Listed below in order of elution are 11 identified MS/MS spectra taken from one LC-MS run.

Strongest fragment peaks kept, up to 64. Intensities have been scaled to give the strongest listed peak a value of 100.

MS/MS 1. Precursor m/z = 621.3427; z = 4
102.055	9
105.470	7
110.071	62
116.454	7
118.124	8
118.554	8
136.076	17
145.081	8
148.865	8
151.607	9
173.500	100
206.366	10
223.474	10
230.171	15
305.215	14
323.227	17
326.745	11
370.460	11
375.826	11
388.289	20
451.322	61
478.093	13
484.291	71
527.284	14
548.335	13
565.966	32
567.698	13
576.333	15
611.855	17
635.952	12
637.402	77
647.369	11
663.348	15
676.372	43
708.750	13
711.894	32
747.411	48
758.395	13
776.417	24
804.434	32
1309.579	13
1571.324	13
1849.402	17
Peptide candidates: {"(+304.21)-DK(+304.21)DPSAEAANTHWK(+304.21)": "99%"}
Backbone bonds with an ion: 9 of 13 | Protein's organism: Mus musculus
Assignments: 637.402 -> y2, 484.291 -> b3++, 110.071 -> imm. H, 451.322 -> y1, 747.411 -> b9++, 676.372 -> b7++, 804.434 -> b10++, 711.894 -> b8++, 611.855 -> b6++, 576.333 -> b5++, 305.215 -> cleaved tag, 758.395 -> y11++, 548.335 -> int(K(+304.21)D), 102.055 -> imm. E

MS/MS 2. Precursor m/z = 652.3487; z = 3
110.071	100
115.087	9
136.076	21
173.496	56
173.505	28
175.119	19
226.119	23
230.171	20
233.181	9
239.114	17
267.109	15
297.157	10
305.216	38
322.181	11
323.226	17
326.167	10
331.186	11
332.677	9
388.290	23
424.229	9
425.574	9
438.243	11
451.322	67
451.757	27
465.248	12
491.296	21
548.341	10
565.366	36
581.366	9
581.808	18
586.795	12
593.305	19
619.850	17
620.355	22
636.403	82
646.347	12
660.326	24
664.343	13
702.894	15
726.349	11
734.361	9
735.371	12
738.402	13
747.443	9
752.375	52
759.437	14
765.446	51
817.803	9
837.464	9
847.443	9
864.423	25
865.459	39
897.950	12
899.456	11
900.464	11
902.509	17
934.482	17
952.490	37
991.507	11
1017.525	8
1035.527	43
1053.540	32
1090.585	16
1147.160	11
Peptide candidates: {"(+304.21)-WC(+57.02)TISTHEANK(+304.21)": "99%"}
Backbone bonds with an ion: 9 of 10 | Protein's organism: Bos taurus
Assignments: 110.071 -> imm. H, 636.403 -> y3, 451.322 -> y1, 752.375 -> b3, 765.446 -> y4, 1035.527 -> b6-H2O, 865.459 -> b4, 305.216 -> cleaved tag, 952.490 -> b5, 565.366 -> y2, 1053.540 -> b6, 451.757 -> y5++, 660.326 -> b8++, 491.296 -> b1, 239.114 -> int(TH), 934.482 -> b5-H2O, 902.509 -> y5, 1090.585 -> y7, 267.109 -> int(HE), 646.347 -> p-H2O+++, 586.795 -> b7-H2O++, 548.341 -> y2-NH3, 837.464 -> a4, 734.361 -> b3-H2O, 847.443 -> b4-H2O

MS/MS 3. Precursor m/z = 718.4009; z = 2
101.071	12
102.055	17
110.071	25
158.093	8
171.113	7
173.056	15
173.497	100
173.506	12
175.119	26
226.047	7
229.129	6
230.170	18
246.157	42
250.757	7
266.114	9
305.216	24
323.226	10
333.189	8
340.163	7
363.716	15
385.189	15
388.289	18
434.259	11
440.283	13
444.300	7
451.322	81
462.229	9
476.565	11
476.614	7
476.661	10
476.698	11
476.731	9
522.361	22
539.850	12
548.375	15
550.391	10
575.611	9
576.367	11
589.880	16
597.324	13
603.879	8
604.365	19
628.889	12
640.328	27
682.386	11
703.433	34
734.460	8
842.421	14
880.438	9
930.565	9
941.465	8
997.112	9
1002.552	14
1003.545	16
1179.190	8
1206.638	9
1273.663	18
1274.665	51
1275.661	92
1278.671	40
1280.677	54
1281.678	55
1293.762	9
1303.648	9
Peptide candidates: {"(+304.21)-EGLVVQMEAR": "90%"}
Backbone bonds with an ion: 6 of 9 | Protein's organism: Mus musculus
Assignments: 246.157 -> y2, 703.433 -> b4, 175.119 -> y1, 305.216 -> cleaved tag, 604.365 -> b3, 102.055 -> imm. E, 1002.552 -> y9, 101.071 -> imm. Q, 576.367 -> a3, 434.259 -> b1, 930.565 -> b6, 158.093 -> y1-NH3, 229.129 -> y2-NH3

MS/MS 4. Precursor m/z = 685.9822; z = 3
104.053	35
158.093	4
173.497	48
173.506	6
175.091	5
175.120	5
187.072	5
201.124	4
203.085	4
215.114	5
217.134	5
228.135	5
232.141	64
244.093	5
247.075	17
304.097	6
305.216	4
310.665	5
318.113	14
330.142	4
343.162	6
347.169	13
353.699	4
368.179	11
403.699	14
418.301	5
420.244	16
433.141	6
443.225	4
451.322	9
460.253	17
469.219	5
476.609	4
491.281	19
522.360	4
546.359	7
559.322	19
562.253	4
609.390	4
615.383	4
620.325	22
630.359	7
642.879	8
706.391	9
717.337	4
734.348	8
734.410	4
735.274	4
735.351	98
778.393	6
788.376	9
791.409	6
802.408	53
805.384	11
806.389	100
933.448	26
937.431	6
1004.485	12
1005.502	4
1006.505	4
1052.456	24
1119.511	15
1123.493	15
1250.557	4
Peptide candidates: {"(+304.21)-DAEDAMDAMDGAVLDGR": "99%"}
Backbone bonds with an ion: 15 of 16 | Protein's organism: Mus musculus
Assignments: 806.389 -> b5, 735.351 -> b4, 232.141 -> y2, 802.408 -> y8, 104.053 -> imm. M, 933.448 -> y9, 1052.456 -> b7, 620.325 -> b3, 559.322 -> y5, 491.281 -> b2, 460.253 -> y4, 247.075 -> int(MD), 420.244 -> b1, 1119.511 -> y11, 1123.493 -> b8, 318.113 -> int(DAM), 347.169 -> y3, 1004.485 -> y10, 788.376 -> b5-H2O, 630.359 -> y6, 937.431 -> b6, 433.141 -> int(DAMD), 304.097 -> int(MDG), 343.162 -> int(DGAV), 778.393 -> a5, 215.114 -> y2-NH3, 228.135 -> int(GAV), 187.072 -> int(DA), 175.120 -> y1, 244.093 -> int(DGA), 175.091 -> int(AM-CO), 330.142 -> y3-NH3, 443.225 -> y4-NH3, 305.216 -> cleaved tag, 1250.557 -> y12, 158.093 -> y1-NH3, 203.085 -> int(AM), 717.337 -> b4-H2O

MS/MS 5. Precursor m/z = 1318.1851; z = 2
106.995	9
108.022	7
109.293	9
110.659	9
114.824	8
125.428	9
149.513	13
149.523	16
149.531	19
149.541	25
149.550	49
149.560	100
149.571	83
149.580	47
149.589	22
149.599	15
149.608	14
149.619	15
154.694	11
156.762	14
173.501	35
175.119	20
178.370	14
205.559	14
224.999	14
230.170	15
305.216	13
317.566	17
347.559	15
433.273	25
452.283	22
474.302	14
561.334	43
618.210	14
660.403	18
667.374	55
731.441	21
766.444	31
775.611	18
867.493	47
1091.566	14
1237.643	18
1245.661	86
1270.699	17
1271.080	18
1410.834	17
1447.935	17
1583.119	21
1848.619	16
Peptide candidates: {"(+304.21)-QQVASLETNDPILGFQATNER": "90%"}
Backbone bonds with an ion: 6 of 20 | Protein's organism: Mus musculus
Assignments: 1245.661 -> y11, 561.334 -> b2, 433.273 -> b1, 731.441 -> b4, 175.119 -> y1, 660.403 -> b3, 305.216 -> cleaved tag

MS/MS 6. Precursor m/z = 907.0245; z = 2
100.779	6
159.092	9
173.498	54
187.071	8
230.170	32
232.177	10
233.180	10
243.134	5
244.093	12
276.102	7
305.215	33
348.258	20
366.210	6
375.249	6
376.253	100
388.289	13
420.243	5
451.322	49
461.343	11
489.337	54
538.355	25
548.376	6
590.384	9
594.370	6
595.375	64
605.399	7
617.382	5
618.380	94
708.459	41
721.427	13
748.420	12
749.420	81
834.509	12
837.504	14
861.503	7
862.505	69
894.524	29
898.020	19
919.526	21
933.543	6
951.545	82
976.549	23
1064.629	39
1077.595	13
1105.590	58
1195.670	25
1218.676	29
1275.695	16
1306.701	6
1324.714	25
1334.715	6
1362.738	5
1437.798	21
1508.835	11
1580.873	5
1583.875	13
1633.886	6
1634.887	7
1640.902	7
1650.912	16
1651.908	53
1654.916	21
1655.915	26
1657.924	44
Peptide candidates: {"(+304.21)-AIEMLGGELGSK(+304.21)": "99%"}
Backbone bonds with an ion: 11 of 11 | Protein's organism: Mus musculus
Assignments: 376.253 -> b1, 618.380 -> b3, 951.545 -> y7, 749.420 -> b4, 862.505 -> b5, 595.375 -> y3, 1105.590 -> b8, 489.337 -> b2, 451.322 -> y1, 708.459 -> y4, 1064.629 -> y8, 305.215 -> cleaved tag, 1218.676 -> b9, 894.524 -> y6, 1324.714 -> y10, 1195.670 -> y9, 538.355 -> y2, 976.549 -> b7, 919.526 -> b6, 1437.798 -> y11, 348.258 -> a1, 898.020 -> p-H2O++, 1275.695 -> b10, 837.504 -> y5, 721.427 -> a4, 1077.595 -> a8, 834.509 -> a5, 244.093 -> int(GGE), 461.343 -> a2, 590.384 -> a3, 187.071 -> int(GE), 1306.701 -> y10-H2O, 933.543 -> y7-H2O, 243.134 -> int(IE), 1362.738 -> b11

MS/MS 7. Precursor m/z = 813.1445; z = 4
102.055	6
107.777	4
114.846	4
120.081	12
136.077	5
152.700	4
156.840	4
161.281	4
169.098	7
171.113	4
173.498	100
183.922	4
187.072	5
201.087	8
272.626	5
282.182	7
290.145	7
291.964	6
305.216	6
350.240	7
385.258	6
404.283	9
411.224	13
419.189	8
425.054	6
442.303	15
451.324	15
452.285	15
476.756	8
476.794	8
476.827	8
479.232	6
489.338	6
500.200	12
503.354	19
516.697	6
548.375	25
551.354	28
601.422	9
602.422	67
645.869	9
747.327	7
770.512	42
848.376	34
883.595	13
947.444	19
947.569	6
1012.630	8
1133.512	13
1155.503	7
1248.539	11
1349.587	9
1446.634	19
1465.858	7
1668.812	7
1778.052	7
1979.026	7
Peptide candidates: {"(+304.21)-VVVPAIEEAEADEFPTDGEVTAQEEDR": "99%"}
Backbone bonds with an ion: 15 of 26 | Protein's organism: Mus musculus
Assignments: 602.422 -> b3, 770.512 -> b5, 848.376 -> y7, 1446.634 -> y13, 503.354 -> b2, 947.444 -> y8, 883.595 -> b6, 411.224 -> int(PAIE), 1133.512 -> y10, 500.200 -> int(PTDGE), 120.081 -> imm. F, 1248.539 -> y11, 1349.587 -> y12, 404.283 -> b1, 1012.630 -> b7, 201.087 -> int(EA), 419.189 -> y3, 290.145 -> y2, 747.327 -> y6, 282.182 -> int(PAI), 169.098 -> int(PA), 305.216 -> cleaved tag, 102.055 -> imm. E, 187.072 -> int(AD)

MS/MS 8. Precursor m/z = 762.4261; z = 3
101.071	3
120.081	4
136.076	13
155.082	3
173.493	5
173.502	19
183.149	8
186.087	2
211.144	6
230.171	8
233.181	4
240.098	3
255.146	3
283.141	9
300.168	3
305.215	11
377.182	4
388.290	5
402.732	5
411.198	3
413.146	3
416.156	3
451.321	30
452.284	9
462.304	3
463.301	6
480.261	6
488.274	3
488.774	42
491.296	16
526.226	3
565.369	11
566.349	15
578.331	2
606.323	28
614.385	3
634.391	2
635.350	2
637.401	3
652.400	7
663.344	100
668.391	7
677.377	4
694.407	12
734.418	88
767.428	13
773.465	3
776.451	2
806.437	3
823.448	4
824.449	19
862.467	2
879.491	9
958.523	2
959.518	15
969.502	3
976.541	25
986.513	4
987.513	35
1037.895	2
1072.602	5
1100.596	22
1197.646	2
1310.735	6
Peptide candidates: {"(+304.21)-FLSNGYIPIPGQQDK(+304.21)": "90%"}
Backbone bonds with an ion: 8 of 14 | Protein's organism: Mus musculus
Assignments: 488.774 -> y6++, 451.321 -> y1, 976.541 -> y6, 959.518 -> y6-NH3, 566.349 -> y2, 136.076 -> imm. Y, 694.407 -> y3, 305.215 -> cleaved tag, 565.369 -> b2, 452.284 -> b1, 283.141 -> int(PGQ), 879.491 -> y5, 652.400 -> b3, 480.261 -> y6-NH3++, 402.732 -> y4-H2O++, 1072.602 -> y7-NH3, 120.081 -> imm. F, 677.377 -> y3-NH3, 806.437 -> b5-NH3, 969.502 -> b6-NH3, 101.071 -> imm. Q, 526.226 -> int(PGQQD), 411.198 -> int(PGQQ), 634.391 -> b3-H2O, 862.467 -> y5-NH3, 958.523 -> y6-H2O

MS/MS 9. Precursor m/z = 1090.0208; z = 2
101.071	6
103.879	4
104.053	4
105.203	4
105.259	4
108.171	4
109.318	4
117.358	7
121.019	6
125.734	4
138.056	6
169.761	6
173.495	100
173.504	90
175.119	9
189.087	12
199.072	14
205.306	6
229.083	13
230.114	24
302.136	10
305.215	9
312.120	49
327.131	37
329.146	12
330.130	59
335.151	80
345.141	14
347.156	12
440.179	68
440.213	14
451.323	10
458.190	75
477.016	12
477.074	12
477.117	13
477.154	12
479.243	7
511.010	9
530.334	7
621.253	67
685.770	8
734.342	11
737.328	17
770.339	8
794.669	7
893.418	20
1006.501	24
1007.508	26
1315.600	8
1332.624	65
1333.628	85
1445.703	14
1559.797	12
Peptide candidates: {"(+42.01)-ADTQYILPNDIGVSSLDC(+57.02)R": "99%"}
Backbone bonds with an ion: 11 of 18
Assignments: 1333.628 -> y12 isotope, 335.151 -> y2, 458.190 -> b4, 440.179 -> b4-H2O, 621.253 -> b5, 1332.624 -> y12, 330.130 -> b3, 312.120 -> b3-H2O, 327.131 -> int(PND), 1007.508 -> y9 isotope, 1006.501 -> y9, 230.114 -> int(TQ), 893.418 -> y8, 737.328 -> y6, 345.141 -> int(DTQ), 1445.703 -> y13, 440.213 -> int(LPND), 229.083 -> b2, 734.342 -> b6, 302.136 -> a3, 175.119 -> y1, 1315.600 -> y12-NH3, 101.071 -> imm. Q

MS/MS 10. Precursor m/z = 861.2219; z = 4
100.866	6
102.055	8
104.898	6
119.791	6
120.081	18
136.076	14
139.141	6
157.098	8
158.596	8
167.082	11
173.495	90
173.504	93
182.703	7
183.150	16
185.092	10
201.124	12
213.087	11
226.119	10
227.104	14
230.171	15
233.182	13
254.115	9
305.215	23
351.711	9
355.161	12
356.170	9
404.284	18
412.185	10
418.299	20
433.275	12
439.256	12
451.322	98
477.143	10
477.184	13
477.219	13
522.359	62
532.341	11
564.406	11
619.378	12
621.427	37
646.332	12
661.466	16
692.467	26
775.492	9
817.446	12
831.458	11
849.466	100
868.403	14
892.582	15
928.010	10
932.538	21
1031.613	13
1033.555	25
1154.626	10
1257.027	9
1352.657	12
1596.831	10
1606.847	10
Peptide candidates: {"(+304.21)-QVSTEPSSTSSSSSDPILDLNISLAVAK(+304.21)": "90%"}
Backbone bonds with an ion: 10 of 27 | Protein's organism: Mus musculus
Assignments: 849.466 -> b5, 451.322 -> y1, 522.359 -> y2, 621.427 -> y3, 692.467 -> y4, 1033.555 -> b7, 305.215 -> cleaved tag, 892.582 -> y6, 619.378 -> b3, 439.256 -> int(DPIL), 433.275 -> b1, 532.341 -> b2, 831.458 -> b5-H2O, 102.055 -> imm. E

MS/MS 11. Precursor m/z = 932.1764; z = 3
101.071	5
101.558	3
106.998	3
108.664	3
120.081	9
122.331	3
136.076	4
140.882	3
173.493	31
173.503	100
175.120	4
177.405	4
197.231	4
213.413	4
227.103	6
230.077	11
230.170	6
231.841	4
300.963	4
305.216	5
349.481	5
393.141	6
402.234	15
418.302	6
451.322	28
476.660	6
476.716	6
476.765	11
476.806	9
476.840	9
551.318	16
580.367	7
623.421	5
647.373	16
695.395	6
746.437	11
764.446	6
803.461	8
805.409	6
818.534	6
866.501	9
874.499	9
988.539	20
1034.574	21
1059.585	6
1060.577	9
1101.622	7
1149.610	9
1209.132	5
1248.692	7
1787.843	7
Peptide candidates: {"(+304.21)-NLDVGANIFIGNLDPEIDEK(+304.21)": "99%"}
Backbone bonds with an ion: 12 of 19 | Protein's organism: Mus musculus
Assignments: 451.322 -> y1, 1034.574 -> y6, 988.539 -> b7, 647.373 -> b3, 746.437 -> b4, 874.499 -> b6, 1149.610 -> y7, 120.081 -> imm. F, 803.461 -> b5, 580.367 -> y2, 1248.692 -> b9, 1101.622 -> b8, 695.395 -> y3, 305.216 -> cleaved tag

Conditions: The sample material stems from Mus musculus. The digesting enzyme was trypsin. Data were collected with HCD fragmentation on Orbitrap Fusion.